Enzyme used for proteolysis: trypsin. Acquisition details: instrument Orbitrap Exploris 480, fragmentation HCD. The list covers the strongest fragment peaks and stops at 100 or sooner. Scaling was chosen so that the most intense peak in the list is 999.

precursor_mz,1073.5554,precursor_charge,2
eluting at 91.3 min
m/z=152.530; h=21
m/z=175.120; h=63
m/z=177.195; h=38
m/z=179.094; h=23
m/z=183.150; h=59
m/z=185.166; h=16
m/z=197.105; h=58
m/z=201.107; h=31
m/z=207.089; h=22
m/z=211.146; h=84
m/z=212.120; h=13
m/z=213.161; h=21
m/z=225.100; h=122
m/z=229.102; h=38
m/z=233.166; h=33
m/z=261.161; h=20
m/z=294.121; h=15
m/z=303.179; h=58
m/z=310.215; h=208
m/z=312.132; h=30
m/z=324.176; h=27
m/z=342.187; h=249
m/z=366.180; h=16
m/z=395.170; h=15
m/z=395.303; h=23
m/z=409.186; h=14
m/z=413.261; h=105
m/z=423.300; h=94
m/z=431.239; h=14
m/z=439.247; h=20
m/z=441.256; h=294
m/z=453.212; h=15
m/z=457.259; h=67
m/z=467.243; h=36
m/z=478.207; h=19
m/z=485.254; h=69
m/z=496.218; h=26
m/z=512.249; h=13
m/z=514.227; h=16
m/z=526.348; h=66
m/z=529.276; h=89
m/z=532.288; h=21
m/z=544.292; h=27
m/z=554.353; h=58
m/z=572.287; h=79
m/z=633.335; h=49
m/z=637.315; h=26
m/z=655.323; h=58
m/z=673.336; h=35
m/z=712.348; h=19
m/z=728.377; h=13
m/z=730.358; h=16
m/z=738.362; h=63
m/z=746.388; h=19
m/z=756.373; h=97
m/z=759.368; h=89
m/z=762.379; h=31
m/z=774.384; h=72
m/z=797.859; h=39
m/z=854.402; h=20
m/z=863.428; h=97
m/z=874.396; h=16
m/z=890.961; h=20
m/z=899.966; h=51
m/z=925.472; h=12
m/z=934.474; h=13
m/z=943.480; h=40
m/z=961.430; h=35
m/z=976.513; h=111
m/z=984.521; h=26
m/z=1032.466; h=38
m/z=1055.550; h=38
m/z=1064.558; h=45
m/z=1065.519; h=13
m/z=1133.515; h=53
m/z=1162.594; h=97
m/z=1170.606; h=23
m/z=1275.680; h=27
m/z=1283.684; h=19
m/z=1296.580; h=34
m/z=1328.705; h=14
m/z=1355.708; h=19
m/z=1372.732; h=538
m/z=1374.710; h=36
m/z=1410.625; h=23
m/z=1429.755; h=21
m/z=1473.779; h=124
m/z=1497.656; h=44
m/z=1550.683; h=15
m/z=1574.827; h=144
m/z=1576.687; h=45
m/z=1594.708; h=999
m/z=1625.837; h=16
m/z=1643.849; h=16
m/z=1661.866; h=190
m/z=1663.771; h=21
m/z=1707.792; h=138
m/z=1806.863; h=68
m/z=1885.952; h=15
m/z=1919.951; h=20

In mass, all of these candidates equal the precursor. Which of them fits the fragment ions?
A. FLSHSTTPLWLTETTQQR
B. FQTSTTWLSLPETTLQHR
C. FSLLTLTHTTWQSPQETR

A
b and y ions matched: 25 for A, 1 for B and 3 for C.

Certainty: 99%
Ion assignments:
y_1 175.120
y_2 303.179
y_3 431.239
y_4 532.288
y_5 633.335
y_6 762.379
y_7 863.428
y_8 976.513
y_9 1162.594
y_10 1275.680
y_11 1372.732
y_12 1473.779
y_13 1574.827
y_14 1661.866
y_15²⁺ 899.966
y_16 1885.952
y_16²⁺ 943.480
b_2 261.161
b_4 485.254
b_5 572.287
b_6 673.336
b_7 774.384
b_9 984.521
b_10 1170.606
b_11 1283.684
y_11-NH3 1355.708
y_14-H2O 1643.849
y_15-H2O²⁺ 890.961
y_16-H2O²⁺ 934.474
b_4-H2O 467.243
b_6-H2O 655.323
b_7-H2O 756.373
a_2 233.166
a_4 457.259
a_5 544.292
a_7 746.388
p-H2O²⁺ 1064.558
int(SHS-H2O) 294.121
int(SHS) 312.132
int(LWL) 413.261
Looks chimeric with: MPIVIPSNYTASDTEPEQR (2+), giving b_2 229.102, b_3 342.187, b_4 441.256, y_4 529.276, y_6 759.368, y_7 874.396, y_8 961.430, y_9 1032.466, y_10 1133.515, y_11 1296.580, y_12 1410.625, y_13 1497.656, y_14 1594.708, y_15 1707.792, y_16 1806.863, y_17 1919.951